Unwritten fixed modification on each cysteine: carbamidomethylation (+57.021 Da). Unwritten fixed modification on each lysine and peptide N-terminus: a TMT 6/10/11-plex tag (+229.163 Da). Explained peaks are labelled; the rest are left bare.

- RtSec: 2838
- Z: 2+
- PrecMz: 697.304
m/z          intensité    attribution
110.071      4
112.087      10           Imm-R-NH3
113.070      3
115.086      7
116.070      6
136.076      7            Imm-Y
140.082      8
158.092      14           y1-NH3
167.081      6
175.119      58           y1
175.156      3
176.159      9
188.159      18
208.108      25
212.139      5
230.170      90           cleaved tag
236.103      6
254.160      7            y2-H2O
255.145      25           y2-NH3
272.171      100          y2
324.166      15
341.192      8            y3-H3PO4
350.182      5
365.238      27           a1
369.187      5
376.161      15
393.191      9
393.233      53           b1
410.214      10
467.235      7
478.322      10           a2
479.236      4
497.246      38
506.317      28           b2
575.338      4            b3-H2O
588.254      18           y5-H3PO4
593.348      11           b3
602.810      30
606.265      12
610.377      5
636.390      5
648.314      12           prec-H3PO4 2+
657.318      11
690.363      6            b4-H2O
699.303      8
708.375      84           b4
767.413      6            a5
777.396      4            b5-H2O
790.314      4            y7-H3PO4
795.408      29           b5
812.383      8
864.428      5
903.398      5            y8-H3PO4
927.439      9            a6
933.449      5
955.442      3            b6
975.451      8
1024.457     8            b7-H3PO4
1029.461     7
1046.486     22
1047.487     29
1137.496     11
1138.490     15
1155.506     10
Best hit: YLSDSCS(ph)PR
Match confidence: high
PTMs: phosphorylation on S7
Formula: C52[13C]4H90N14[15N]O22PS
Intensity explained: 62%
Precursor neutral mass: 1392.593 Da

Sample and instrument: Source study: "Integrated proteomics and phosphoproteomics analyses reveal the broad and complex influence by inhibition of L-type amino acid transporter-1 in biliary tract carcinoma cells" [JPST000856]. Sample species: Homo sapiens. Conditions of this sample: strain: KKU-100; material: biliary tract cancer cells; extract: IMAC phosphopeptide enrichment. Digest: trypsin. Note that the instrument was Q Exactive.